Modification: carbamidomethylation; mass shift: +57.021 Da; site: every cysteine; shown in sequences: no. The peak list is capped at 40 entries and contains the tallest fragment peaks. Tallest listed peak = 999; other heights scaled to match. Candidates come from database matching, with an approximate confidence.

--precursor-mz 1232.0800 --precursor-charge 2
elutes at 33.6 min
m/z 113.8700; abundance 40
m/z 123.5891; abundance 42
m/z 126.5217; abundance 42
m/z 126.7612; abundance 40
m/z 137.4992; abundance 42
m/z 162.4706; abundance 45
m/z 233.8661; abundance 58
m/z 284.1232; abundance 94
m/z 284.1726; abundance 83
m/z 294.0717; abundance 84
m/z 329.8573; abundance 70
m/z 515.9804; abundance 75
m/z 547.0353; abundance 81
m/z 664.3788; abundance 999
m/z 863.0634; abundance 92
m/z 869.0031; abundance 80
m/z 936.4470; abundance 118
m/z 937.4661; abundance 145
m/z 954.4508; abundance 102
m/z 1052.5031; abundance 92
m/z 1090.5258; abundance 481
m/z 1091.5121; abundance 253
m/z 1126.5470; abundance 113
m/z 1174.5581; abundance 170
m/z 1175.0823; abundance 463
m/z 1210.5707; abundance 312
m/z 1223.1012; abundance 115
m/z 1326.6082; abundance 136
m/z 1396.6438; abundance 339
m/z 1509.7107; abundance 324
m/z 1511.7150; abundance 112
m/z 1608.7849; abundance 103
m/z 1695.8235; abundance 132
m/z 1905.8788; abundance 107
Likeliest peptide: DPAPASTQSVLADGTDSADPSPVHK
Reliability: 0.90
Theoretical neutral mass: 2462.1561 Da
Mass error: -4.3 ppm
Explained intensity: 65%
Protein: Protein FAM13C (FAM13C, Q8NE31)
Observed mass: 2462.145 Da
Annotated peaks: b3 at 284.1232, y2 at 284.1726, y6 at 664.3788, b10-H2O at 936.4470, y9 at 937.4661, b10 at 954.4508, y10 at 1052.5031, y22 2+ at 1090.5258, y24 2+ at 1174.5581, y12 at 1210.5707, prec-H2O 2+ at 1223.1012, y14 at 1396.6438, y15 at 1509.7107, y16 at 1608.7849, y17 at 1695.8235

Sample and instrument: Species: Homo sapiens. Proteolysis was carried out with trypsin. Fragmentation was carried out by HCD.